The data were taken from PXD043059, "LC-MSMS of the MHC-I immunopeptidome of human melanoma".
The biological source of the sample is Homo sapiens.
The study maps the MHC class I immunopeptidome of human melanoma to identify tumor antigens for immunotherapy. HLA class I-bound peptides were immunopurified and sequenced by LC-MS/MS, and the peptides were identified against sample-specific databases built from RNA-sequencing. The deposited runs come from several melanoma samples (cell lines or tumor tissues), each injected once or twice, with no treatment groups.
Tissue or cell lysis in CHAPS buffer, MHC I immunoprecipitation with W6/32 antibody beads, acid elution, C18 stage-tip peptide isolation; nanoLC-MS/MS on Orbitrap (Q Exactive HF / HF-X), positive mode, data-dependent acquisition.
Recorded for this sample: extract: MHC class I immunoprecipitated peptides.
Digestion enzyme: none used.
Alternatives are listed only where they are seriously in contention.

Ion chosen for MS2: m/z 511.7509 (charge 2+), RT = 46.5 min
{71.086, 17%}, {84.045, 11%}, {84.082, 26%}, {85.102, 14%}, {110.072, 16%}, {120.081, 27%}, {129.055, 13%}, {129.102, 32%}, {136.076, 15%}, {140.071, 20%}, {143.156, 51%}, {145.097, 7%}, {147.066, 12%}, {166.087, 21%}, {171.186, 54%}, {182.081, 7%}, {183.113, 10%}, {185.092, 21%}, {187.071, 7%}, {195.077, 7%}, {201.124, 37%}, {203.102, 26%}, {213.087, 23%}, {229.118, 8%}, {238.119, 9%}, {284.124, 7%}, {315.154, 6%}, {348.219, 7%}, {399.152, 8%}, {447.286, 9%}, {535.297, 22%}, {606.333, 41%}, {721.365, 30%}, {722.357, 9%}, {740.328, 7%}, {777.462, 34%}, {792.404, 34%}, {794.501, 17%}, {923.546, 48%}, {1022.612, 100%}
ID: ETADANRVF
P(correct): 99%
Modified residues: none; Molecular formula: C43H67N13O16; Calculated mass: 1021.4829 Da; Explained intensity: 30%; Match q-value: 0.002; Observed mass: 1021.487 Da
Fragment annotation: 84.05 immonium E-H2O; 120.08 immonium F; 166.09 y1; 203.10 a2; 213.09 b2-H2O; 284.12 b3-H2O; 399.15 b4-H2O; 535.30 y4; 606.33 y5; 721.37 y6; 740.33 b7-H2O; 792.40 y7